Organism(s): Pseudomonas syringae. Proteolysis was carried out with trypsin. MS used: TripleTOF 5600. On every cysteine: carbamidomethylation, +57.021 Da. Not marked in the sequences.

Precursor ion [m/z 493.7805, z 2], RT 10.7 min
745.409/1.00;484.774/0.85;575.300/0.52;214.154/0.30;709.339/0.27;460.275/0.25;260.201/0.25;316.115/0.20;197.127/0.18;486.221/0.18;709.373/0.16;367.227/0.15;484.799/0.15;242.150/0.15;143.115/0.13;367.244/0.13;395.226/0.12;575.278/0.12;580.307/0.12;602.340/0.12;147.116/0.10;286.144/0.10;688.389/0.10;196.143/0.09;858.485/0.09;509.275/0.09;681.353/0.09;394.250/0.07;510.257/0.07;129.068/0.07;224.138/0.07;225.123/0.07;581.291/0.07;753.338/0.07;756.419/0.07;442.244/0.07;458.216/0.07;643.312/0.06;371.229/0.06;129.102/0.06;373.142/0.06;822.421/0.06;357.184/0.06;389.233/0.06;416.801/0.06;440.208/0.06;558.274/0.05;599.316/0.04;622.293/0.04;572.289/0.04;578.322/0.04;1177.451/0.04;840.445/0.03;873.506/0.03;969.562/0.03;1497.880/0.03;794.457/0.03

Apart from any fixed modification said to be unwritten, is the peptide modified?
The answer is no.

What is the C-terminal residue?
That is lysine (K).

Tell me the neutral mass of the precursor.
985.546 Da [(m/z − 1.00728) × 2].

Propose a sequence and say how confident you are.
QIGIDAEIK
Confidence: 99%

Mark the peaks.
ion	m/z
y1 +K	147.116
y2 +I	260.201
y3 +E	389.233
y4 +A	460.275
y5 +D	575.300
y6 +I	688.389
y7 +G	745.409
y8 +I	858.485
b2 +QI	242.150
b8	840.445
y1-H2O	129.102
y3-H2O	371.229
y5-NH3	558.274
b2-H2O	224.138
b2-NH3	225.123
b4-H2O	394.250
b4-NH3	395.226
b5-H2O	509.275
b5-NH3	510.257
b6-H2O	580.307
b6-NH3	581.291
b7-H2O	709.339
b8-H2O	822.421
a2	214.154
precursor-H2O²⁺	484.774
internal DAE	316.115